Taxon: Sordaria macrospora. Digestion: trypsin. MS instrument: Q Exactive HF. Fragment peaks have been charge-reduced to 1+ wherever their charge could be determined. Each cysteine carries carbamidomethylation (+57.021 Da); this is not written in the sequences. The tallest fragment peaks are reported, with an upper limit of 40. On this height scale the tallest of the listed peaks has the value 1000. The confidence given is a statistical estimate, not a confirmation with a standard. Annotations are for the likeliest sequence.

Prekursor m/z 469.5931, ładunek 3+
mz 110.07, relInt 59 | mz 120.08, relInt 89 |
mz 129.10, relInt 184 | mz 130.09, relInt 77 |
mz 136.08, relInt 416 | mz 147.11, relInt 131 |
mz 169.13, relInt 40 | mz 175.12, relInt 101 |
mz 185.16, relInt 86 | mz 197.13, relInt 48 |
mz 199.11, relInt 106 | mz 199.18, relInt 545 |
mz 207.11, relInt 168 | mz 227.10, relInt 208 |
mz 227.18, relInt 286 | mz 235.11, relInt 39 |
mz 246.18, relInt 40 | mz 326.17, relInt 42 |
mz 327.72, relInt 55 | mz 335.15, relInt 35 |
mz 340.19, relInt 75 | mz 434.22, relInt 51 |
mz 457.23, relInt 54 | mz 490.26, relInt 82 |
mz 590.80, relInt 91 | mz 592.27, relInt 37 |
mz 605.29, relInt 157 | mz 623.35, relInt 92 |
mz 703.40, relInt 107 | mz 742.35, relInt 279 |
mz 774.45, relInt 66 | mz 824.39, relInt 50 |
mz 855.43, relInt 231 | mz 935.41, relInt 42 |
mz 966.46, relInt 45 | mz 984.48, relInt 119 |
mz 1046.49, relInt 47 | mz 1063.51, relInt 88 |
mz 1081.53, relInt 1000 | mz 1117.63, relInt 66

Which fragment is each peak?
147.11 is y1 | 490.26 is y5 | 605.29 is y6 | 742.35 is y7 | 855.43 is y8 | 984.48 is y9 | 1081.53 is y10 | 590.80 is y11^2 | 227.18 is b2 | 129.10 is y1-18 | 130.09 is y1-17 | 966.46 is y9-18 | 199.18 is a2 | 169.13 is internal VP-28 | 197.13 is internal VP | 199.11 is internal PE-28 | 227.10 is internal PE | 326.17 is internal VPE | 340.19 is internal PEL | 592.27 is internal PELHD | 110.07 is imm(H)

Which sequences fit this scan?
IIVPELHDASGQK (confident)

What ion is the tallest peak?
That's y10 at m/z 1081.53, in other words the last 10 residues (PELHDASGQK), charge 1+.

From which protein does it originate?
Pyruvate carboxylase (SMACR_05967, A0A8S8ZUM7), residues 491 to 503.

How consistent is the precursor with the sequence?
Error +0.7 ppm vs. calculated m/z 469.5928.

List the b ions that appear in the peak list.
b2.